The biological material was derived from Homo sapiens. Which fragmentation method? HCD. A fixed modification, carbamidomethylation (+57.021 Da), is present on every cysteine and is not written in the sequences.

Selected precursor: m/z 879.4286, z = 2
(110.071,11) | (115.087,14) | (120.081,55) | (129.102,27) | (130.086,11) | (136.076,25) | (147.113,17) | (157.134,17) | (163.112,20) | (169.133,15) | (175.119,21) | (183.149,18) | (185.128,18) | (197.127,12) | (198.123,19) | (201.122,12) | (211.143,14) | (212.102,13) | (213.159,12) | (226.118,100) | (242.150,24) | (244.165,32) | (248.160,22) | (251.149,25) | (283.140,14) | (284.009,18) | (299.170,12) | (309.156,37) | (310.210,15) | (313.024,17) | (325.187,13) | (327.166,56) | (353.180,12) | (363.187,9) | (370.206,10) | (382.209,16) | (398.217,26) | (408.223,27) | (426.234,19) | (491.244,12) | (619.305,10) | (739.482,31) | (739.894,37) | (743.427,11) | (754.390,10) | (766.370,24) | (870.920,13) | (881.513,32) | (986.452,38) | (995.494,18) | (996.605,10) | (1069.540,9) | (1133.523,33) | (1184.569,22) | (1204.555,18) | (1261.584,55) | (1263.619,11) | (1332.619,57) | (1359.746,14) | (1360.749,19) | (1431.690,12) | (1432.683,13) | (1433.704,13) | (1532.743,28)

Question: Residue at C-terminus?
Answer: K (lysine).

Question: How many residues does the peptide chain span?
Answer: Its length is 16 residues.

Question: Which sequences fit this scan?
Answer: PQTVAGAFGYFQQDTK [secure, 99%]

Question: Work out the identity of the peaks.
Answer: 147.113 y1+ | 248.160 y2+ | 363.187 y3+ | 491.244 y4+ | 619.305 y5+ | 766.370 y6+ | 986.452 y8+ | 1133.523 y9+ | 1204.555 y10+ | 1261.584 y11+ | 1332.619 y12+ | 1431.690 y13+ | 1532.743 y14+ | 226.118 b2+ | 327.166 b3+ | 426.234 b4+ | 129.102 y1-H2O+ | 130.086 y1-NH3+ | 309.156 b3-H2O+ | 408.223 b4-H2O+ | 754.390 b8-H2O+ | 198.123 a2+ | 299.170 a3+ | 870.920 parent-NH3++ | 201.122 int TV | 120.081 Imm-F | 136.076 Imm-Y | 1432.683 y13+ M+1